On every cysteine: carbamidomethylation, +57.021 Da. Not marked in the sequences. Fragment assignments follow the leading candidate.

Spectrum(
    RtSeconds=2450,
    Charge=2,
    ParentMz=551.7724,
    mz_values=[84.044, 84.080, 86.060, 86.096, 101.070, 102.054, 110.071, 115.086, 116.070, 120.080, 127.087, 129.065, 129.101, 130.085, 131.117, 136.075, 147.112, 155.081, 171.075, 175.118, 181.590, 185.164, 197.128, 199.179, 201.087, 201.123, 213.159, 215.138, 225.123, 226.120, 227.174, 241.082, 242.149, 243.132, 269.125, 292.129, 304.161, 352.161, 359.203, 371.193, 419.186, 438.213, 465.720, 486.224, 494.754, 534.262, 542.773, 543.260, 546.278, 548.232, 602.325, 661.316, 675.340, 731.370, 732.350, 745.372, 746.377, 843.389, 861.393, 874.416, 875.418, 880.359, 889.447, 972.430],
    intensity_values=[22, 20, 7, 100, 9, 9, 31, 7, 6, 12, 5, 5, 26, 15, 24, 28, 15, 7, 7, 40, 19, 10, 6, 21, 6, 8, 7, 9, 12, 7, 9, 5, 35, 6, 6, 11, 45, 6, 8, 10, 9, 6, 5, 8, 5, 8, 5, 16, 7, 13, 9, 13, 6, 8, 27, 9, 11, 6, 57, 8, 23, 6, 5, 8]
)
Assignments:
175.118 y1 +R
304.161 y2 +E
419.186 y3 +D
548.232 y4 +E
661.316 y5 +L
732.350 y6 +A
861.393 y7 +E
242.149 b2 +LQ
371.193 b3 +E
843.389 y7-H2O
972.430 y8-NH3
486.224 y8-H2O++
225.123 b2-NH3
542.773 parent-H2O++
543.260 parent-NH3++
201.087 int. EA
215.138 int. LE-CO
243.132 int. LE
84.044 imm(E-H2O)
86.096 imm(L/I)
101.070 imm(Q)
102.054 imm(E)
Candidates, best first:
- LQEALEDER (near certain, 99%)
Theoretical neutral mass: 1101.5302 Da
Precursor mass error: +0.0 ppm
Source protein: Switch-associated protein 70 (SWAP70, Q9UH65)
Location: 429-437
Precursor neutral mass: 1101.530 Da
Order not fixed by the main ion series: L1-Q2
Another precursor seems to contribute: ASTLESGVPSR, 2+, precursor 552.29. Ions: y3 359.203, y6 602.325, y7 731.370, b8 745.372

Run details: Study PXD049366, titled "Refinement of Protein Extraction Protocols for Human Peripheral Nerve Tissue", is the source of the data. Source species: Homo sapiens. Conditions of this sample: material: sural nerve tissue, fresh frozen; extract: RIPA buffer then 8 M urea, Bullet Blender; dose: 4700 µg tissue. Proteolysis was carried out with trypsin. The fragmentation method was HCD, and the measurements were made on Orbitrap Eclipse.